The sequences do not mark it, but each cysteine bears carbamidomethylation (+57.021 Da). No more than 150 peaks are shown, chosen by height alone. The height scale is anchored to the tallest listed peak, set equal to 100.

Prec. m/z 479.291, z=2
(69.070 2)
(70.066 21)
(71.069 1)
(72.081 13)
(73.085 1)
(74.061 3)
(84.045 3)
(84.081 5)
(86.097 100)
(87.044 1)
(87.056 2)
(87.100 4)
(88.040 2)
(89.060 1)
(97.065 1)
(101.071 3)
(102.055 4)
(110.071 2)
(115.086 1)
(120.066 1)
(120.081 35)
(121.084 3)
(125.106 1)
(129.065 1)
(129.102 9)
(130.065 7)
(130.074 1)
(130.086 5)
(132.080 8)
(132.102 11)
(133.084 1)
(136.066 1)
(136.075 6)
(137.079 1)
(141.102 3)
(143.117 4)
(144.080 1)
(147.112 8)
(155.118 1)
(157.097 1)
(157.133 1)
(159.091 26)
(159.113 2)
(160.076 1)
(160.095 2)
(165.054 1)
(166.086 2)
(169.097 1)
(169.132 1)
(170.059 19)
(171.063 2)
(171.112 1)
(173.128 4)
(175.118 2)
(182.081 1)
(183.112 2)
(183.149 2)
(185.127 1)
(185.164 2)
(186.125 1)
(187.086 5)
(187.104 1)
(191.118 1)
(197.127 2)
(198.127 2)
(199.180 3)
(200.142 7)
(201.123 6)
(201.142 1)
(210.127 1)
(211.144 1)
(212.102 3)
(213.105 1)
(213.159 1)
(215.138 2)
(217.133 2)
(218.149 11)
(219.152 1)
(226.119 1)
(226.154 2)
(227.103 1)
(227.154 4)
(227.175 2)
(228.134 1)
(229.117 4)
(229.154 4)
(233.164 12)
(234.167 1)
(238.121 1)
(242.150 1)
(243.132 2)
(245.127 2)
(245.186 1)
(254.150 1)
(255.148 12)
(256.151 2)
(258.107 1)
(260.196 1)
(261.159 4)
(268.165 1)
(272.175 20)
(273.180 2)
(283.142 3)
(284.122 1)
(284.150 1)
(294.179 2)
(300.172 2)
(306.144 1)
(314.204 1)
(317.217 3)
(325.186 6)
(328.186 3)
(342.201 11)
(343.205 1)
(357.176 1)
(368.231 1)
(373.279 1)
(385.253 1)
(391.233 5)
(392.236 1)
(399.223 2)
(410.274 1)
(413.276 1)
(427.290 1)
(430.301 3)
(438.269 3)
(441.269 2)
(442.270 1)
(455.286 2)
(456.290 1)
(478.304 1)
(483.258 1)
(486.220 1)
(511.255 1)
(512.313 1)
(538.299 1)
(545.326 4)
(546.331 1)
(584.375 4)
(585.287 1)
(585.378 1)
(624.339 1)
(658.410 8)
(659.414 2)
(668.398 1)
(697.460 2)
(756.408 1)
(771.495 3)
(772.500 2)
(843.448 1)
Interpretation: WIIDLVAK
Reliability: 0.99
Other possibilities: none in contention
Elemental formula: C47H76N10O11 | Theoretical neutral mass: 956.5695 Da | Matched intensity: 51% | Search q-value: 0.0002 | From protein: Uncharacterized protein ces2b (ces2b, A0A8M9PZ17) | Position in protein: 1434-1441 | Taxon: Danio rerio | Observed mass: 956.567 Da
Matched peaks: 72.081 -> imm(V) | 73.085 -> imm(V)+i | 84.081 -> imm(K-NH3) | 86.097 -> imm(L/I) | 87.100 -> imm(L/I)+i | 88.040 -> imm(D) | 129.102 -> y1-H2O | 130.086 -> y1-NH3 | 143.117 -> int(VA-CO) | 147.112 -> y1 | 159.091 -> imm(W) | 160.095 -> imm(W)+i | 171.112 -> int(VA) | 185.164 -> int(LV-CO) | 199.180 -> int(II-CO) | 201.123 -> y2-NH3 | 213.159 -> int(LV) | 218.149 -> y2 | 219.152 -> y2+i | 227.175 -> int(II) | 229.117 -> int(ID) | 272.175 -> a2 | 273.180 -> a2+i | 300.172 -> b2 | 317.217 -> y3 | 328.186 -> int(DLV) | 342.201 -> int(IID) | 343.205 -> int(IID)+i | 399.223 -> int(DLVA) | 413.276 -> y4-NH3 | 430.301 -> y4 | 441.269 -> int(IDLV) | 442.270 -> int(IDLV)+i | 455.286 -> int(IIDL) | 456.290 -> int(IIDL)+i | 545.326 -> y5 | 546.331 -> y5+i | 658.410 -> y6 | 659.414 -> y6+i | 771.495 -> y7 | 772.500 -> y7+i

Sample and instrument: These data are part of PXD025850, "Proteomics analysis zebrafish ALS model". The specimen is from Danio rerio. Recorded for this sample: material: whole larvae; time: 6 days post fertilization. Enzyme used for proteolysis: trypsin. Spectrometer: Q Exactive.